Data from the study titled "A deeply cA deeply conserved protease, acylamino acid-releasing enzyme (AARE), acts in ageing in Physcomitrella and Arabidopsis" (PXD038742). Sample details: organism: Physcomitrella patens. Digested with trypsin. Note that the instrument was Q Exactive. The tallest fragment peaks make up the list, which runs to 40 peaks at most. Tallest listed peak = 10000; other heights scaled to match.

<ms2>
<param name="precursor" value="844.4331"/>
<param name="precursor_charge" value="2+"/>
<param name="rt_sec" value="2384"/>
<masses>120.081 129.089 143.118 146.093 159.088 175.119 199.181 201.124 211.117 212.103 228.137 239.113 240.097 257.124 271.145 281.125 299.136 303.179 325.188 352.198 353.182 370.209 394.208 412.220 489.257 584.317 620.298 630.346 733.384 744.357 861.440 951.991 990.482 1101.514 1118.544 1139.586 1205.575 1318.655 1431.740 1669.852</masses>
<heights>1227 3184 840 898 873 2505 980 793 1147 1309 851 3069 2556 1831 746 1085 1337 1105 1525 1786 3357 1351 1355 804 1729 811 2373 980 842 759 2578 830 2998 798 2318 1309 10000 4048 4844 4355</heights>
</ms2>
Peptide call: QQLLSQEQIMWQR (99%)
Chemical formula: C73H118N22O22S | Theoretical neutral mass: 1686.8512 Da | Precursor error: +0.3 ppm | Cleavages seen: 11 of 12 | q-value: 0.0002 | Order not fixed by the main ion series: none
Peak identities:
* 175.12 = y1+
* 201.12 = internal LS
* 239.11 = b2-H2O+
* 240.10 = b2-NH3+
* 257.12 = b2+
* 303.18 = y2+
* 352.20 = b3-H2O+
* 353.18 = b3-NH3+
* 370.21 = b3+
* 489.26 = y3+
* 620.30 = y4+
* 733.38 = y5+
* 861.44 = y6+
* 990.48 = y7+
* 1101.51 = y8-NH3+
* 1118.54 = y8+
* 1205.58 = y9+
* 1318.66 = y10+
* 1431.74 = y11+